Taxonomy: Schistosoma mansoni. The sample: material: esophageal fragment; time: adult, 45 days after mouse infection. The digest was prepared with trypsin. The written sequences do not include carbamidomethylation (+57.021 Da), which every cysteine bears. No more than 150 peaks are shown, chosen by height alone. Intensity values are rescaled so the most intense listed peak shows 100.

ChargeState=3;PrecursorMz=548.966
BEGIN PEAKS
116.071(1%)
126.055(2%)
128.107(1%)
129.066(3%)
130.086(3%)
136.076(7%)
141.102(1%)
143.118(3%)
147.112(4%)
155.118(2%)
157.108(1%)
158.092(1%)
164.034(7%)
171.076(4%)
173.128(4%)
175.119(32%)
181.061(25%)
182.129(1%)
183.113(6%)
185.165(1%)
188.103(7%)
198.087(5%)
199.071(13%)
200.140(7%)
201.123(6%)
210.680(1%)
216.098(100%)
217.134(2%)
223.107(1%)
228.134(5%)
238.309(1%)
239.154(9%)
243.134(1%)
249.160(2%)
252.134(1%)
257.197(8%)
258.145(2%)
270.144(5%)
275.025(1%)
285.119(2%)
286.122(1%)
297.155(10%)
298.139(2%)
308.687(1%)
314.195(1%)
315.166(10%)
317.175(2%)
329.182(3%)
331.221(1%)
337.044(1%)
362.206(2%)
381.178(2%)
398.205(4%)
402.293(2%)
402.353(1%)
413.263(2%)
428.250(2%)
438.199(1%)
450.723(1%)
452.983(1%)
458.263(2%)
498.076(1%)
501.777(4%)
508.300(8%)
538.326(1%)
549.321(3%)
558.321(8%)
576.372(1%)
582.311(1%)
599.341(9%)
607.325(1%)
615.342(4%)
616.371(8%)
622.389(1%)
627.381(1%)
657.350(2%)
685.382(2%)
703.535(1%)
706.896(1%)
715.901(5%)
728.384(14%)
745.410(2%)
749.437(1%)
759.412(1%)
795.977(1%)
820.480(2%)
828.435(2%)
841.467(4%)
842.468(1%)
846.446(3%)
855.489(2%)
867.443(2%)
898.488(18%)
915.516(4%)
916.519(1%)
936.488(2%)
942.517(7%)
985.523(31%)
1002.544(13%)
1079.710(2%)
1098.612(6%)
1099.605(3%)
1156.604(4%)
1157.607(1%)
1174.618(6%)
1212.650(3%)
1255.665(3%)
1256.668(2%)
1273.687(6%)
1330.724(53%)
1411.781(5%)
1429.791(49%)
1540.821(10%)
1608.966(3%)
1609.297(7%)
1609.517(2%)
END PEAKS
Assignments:
y1-H2O	157.108
y1-NH3	158.092
VT-CO internal	173.128
y1	175.119
VT-H2O internal	183.113
a2	188.103
b2-H2O	198.087
b2-NH3	199.071
QV-CO internal	200.140
VT internal	201.123
b2	216.098
QV internal	228.134
IE internal	243.134
LSG internal	258.145
b3-H2O	297.155
b3-NH3	298.139
y4(2+)	308.687
y2-NH3	314.195
b3	315.166
QVT internal	329.182
y2	331.221
b4-H2O	398.205
y3-NH3	413.263
VTNL internal	428.250
y7(2+)	458.263
y8(2+)	501.777
y9(2+)	558.321
y4-NH3	599.341
y10(2+)	615.342
y4	616.371
y11-NH3(2+)	657.350
y5-NH3	728.384
y5	745.410
y6-NH3	841.467
y6-NH3+i	842.468
y7-NH3	898.488
y7	915.516
y7+i	916.519
y8-NH3	985.523
y8	1002.544
y9-NH3	1098.612
y9-NH3+i	1099.605
y10-NH3	1212.650
y11	1330.724
y12-H2O	1411.781
y12	1429.791
y13-NH3	1540.821
Assignment: SQVTNLSGIEWVRR
Probability: 99%
Other possibilities: none close
Calculated mass: 1643.8744 Da; Intensity explained: 71%; From protein: Glycine amidinotransferase (A0A3Q0KNU0); Taxon: Schistosoma mansoni; Observed mass: 1643.876 Da; Order not fixed by the main ion series: S1-Q2, G8-I9, W11-V12